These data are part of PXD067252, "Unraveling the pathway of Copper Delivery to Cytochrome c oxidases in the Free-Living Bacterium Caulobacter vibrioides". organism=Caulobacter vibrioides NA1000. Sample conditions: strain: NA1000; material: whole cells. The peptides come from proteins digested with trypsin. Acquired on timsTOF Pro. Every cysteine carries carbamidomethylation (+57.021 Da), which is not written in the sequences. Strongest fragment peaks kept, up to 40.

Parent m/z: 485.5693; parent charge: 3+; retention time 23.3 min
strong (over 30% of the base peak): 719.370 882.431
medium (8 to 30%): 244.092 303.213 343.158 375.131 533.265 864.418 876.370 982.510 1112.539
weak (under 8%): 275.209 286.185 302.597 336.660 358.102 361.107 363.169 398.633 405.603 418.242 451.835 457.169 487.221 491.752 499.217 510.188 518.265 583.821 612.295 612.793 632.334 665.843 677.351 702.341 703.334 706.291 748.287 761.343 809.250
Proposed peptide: VDQMVYSVDDKR
Posterior probability: 99%
Not ruled out: -
Chemical formula: C61H99N17O22S
Explained intensity: 71%
Bonds covered: 7 of 11
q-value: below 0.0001
Protein match: Methionine--tRNA ligase (metG, B8H5U4)
Annotated peaks:
303.213 y2
418.242 y3
533.265 y4
632.334 y5
719.370 y6
882.431 y7
1112.539 y9
343.158 b3
286.185 y2-17
702.341 y6-17
864.418 y7-18
612.295 y10-17^2
457.169 b4-17
244.092 int(DQ)
375.131 int(DQM)